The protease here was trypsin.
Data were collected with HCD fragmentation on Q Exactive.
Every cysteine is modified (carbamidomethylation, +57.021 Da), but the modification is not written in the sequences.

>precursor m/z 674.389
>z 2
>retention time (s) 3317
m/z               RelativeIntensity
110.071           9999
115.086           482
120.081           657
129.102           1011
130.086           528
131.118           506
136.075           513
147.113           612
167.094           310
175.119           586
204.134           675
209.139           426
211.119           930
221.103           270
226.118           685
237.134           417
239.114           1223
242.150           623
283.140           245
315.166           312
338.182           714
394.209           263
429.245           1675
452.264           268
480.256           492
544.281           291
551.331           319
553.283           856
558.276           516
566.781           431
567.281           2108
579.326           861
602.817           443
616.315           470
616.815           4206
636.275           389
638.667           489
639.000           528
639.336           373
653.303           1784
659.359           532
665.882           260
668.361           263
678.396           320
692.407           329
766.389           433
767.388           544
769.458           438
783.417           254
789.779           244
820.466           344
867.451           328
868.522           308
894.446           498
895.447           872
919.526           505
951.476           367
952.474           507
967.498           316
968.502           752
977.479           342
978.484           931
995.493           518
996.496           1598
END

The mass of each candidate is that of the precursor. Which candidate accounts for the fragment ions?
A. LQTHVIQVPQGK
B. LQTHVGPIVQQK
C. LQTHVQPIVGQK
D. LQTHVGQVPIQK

A: LQTHVIQVPQGK. Matched b and y ions by option: 11 for A, 6 for B, 6 for C and 6 for D.

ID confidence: confident, 99%
Fragment ions: 110.071 immonium H | 129.102 y1-H2O | 130.086 y1-NH3 | 147.113 y1 | 204.134 y2 | 242.150 b2 | 283.140 int(PQG) | 315.166 y3-NH3 | 338.182 int(THV) | 429.245 y4 | 452.264 a4 | 480.256 b4 | 551.331 a5 | 579.326 b5 | 665.882 prec-NH3²⁺ | 692.407 b6 | 769.458 y7 | 820.466 b7 | 868.522 y8 | 919.526 b8